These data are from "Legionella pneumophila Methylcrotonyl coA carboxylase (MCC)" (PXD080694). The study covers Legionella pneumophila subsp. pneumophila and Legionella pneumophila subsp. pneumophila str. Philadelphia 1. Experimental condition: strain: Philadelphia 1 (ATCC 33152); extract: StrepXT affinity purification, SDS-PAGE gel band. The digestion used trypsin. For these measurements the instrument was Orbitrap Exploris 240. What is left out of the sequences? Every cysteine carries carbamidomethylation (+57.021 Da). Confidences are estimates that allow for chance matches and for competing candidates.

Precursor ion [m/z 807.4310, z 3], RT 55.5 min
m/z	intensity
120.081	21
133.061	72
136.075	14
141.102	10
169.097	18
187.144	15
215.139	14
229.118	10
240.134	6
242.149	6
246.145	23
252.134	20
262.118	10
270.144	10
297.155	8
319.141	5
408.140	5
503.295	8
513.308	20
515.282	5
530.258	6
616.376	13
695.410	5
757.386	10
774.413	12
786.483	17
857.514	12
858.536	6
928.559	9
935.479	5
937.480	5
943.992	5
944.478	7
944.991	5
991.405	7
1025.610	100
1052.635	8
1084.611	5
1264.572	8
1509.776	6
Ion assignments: 136.075 [Imm-Y] | 141.102 [int PA-CO] | 169.097 [int PA] | 187.144 [int TI-CO] | 215.139 [int TI] | 240.134 [int PAA] | 242.149 [b2] | 297.155 [int PAAG] | 408.140 [int YED] | 503.295 [y5] | 513.308 [y11++] | 530.258 [b5-NH3] | 616.376 [y6] | 757.386 [b7-NH3] | 774.413 [b7] | 786.483 [y8] | 857.514 [y9] | 928.559 [y10] | 937.480 [b8] | 1025.610 [y11] | 1264.572 [b11-H2O]
Best candidate: QLAAYQVYEDTIPAAGIITGIGR
Match confidence: fairly high
Monoisotopic mass: 2419.2747 Da
Mass error: -1.5 ppm
Matched intensity: 57%
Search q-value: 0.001
From protein: Propionyl CoA carboxylase beta subunit (lpg1827, Q5ZUH1)
Species: Legionella pneumophila
Measured neutral mass: 2419.271 Da
Cleavage: one end was not made by the enzyme
Residues the ladder does not order: Q1-L2, A3-V7, E9-I12, G16-I17, T19-R23